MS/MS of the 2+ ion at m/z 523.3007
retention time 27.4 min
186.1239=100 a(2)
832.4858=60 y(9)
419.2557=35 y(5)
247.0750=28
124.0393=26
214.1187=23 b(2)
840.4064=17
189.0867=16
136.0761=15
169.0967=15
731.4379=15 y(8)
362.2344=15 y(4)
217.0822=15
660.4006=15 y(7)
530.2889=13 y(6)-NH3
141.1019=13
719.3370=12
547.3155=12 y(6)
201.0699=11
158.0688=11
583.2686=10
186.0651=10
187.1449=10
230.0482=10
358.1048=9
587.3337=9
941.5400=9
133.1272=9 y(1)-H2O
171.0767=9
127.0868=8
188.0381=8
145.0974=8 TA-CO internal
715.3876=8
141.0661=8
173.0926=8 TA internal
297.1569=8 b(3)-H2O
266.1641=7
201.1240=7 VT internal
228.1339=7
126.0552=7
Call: NVTAIQGPGGK[+4.0251] (very high)
Chemical formula: C44H72[2H]4N14O15 | Explained intensity: 51% | Bond coverage: 6 of 10 | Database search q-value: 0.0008 | From protein: Isocitrate dehydrogenase [NAD] subunit alpha, mitochondrial (IDH3A, P50213) | Location: 67-77 | Protein's organism: Homo sapiens | Precursor neutral mass: 1044.587 Da | Order not shown by the fragments: N1-V2, P8-K11

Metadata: Sample organism: Homo sapiens. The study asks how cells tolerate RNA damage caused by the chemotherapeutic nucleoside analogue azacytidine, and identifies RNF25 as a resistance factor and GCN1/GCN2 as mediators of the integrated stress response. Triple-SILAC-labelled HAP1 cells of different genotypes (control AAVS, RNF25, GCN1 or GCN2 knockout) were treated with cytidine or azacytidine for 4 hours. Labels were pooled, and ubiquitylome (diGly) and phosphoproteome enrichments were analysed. The peptides result from digestion with trypsin. Measured on Q Exactive Plus (HCD).